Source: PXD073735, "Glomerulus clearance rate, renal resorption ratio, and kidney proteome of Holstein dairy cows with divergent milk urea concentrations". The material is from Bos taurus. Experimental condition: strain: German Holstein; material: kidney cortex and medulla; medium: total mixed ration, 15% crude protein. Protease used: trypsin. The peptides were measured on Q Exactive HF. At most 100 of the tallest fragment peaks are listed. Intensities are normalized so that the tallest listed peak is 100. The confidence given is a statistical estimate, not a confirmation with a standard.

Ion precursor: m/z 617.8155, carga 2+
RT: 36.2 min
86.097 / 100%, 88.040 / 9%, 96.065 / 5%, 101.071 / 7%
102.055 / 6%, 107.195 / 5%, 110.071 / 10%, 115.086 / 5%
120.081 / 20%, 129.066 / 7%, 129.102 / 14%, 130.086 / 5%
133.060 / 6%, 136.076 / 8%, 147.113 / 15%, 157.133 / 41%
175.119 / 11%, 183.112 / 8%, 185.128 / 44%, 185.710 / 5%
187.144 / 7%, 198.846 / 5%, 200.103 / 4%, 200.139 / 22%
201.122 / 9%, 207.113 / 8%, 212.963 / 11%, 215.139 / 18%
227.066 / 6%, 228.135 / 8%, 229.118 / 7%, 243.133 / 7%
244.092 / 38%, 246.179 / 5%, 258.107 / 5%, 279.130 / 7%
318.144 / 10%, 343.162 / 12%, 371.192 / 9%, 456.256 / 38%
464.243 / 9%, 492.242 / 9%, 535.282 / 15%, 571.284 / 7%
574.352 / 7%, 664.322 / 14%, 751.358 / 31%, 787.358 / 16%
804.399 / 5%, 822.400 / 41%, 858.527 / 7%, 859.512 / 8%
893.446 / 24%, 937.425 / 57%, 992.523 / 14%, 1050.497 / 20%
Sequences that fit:
1. ALIDASEASTTR, 99%
Chemical formula: C50H87N15O21; Calculated mass: 1233.6201 Da; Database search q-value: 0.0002; Measured neutral mass: 1233.616 Da; Order not shown by the fragments: A1-L2, S9-T11
Fragment annotation: {"175.119": "y1", "464.243": "y4", "535.282": "y5", "664.322": "y6", "751.358": "y7", "822.400": "y8", "937.425": "y9", "1050.497": "y10", "185.128": "b2", "804.399": "y8-H2O", "157.133": "a2", "201.122": "internal ID-CO", "229.118": "internal ID", "86.097": "imm. L/I", "88.040": "imm. D", "102.055": "imm. E"}